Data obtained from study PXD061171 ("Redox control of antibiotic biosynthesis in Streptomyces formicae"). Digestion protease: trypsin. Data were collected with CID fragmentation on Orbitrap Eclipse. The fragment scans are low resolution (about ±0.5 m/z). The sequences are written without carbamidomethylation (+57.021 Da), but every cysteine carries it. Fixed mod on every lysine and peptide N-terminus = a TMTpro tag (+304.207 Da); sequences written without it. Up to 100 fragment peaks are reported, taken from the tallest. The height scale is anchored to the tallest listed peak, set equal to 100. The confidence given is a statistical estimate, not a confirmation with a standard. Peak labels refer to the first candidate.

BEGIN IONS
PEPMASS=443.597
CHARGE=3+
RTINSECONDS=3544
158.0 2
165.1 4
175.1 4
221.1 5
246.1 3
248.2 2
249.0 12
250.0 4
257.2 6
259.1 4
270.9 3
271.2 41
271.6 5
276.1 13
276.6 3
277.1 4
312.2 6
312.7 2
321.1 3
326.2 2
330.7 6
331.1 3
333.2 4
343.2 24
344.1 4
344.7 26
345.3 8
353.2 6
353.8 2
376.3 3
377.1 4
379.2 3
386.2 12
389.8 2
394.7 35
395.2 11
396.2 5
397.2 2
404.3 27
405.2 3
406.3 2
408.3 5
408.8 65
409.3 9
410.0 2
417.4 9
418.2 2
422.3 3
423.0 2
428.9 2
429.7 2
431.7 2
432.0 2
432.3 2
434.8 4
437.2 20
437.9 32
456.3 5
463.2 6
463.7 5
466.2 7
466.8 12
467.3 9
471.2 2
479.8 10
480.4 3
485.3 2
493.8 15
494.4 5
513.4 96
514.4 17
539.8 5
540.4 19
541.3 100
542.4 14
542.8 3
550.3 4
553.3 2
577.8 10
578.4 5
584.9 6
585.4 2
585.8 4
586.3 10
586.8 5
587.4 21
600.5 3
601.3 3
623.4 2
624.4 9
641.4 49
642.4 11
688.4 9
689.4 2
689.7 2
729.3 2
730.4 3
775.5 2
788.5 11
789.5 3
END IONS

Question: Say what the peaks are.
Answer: 175.1 is y1; 246.1 is y2; 343.2 is y3; 456.3 is y4; 257.2 is y5^2+; 641.4 is y6; 788.5 is y7; 394.7 is y7^2+; 404.3 is b1; 541.3 is b2; 271.2 is b2^2+; 688.4 is b3; 344.7 is b3^2+; 408.8 is b4^2+; 437.2 is b5^2+; 493.8 is b6^2+; 577.8 is b8^2+; 376.3 is a1; 513.4 is a2 or y5; 405.2 is b1 iso1; 642.4 is y6 iso1; 689.4 is b3 iso1; 789.5 is y7 iso1

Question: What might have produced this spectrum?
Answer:
1. VHFQGLPAR: 99%

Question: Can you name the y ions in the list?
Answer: y1, y2, y3, y4, y5, y6 and y7.